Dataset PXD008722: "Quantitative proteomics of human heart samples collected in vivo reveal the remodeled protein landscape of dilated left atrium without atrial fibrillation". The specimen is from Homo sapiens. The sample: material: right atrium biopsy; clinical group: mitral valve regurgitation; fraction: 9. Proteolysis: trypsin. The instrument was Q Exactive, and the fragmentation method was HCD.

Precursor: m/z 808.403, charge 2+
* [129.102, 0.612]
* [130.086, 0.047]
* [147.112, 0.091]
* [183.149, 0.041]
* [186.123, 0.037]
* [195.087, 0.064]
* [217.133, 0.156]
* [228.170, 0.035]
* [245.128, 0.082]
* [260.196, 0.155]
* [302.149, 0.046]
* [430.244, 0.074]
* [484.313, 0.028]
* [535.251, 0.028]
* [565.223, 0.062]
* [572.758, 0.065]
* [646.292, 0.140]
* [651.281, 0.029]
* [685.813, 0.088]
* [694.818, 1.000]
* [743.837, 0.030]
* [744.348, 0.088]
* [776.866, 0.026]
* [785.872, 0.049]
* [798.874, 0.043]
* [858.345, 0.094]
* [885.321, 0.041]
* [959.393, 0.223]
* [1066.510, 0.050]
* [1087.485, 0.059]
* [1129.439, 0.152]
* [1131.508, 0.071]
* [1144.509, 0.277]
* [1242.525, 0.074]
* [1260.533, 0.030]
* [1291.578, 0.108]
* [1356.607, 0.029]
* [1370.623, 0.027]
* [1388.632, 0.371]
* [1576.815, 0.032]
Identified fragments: 694.82 (y11(2+)) | 129.10 (y1-18) | 1388.63 (y11) | 1144.51 (y9) | 959.39 (y7) | 217.13 (internal-PF-28) | 260.20 (y2) | 646.29 (y10(2+)) | 1291.58 (y10) | 858.35 (y6) | 147.11 (y1) | 685.81 (y11-18(2+)) | 744.35 (y12(2+)) | 245.13 (internal-PF) | 430.24 (internal-PFGK) | 572.76 (y9(2+)) | 1087.49 (y8) | 130.09 (y1-17) | 302.15 (internal-PFG) | 186.12 (internal-GK) | 228.17 (b2) | 1356.61 (b11) | 535.25 (y4) | 1370.62 (y11-18)
Best hit: KVPFGKTYC(cam)C(cam)DLK
Chance of being right: 99%
Lower-ranked matches: none
Molecular formula: C72H114N18O20S2
Calculated mass: 1614.7898 Da
Intensity explained: 83%
Cleavages seen: 10 of 12
From protein: Mitochondrial carrier homolog 2 (MTCH2, Q9Y6C9)
Precursor neutral mass: 1614.791 Da
Stretches of unproven order: Y8-C9, C10-D11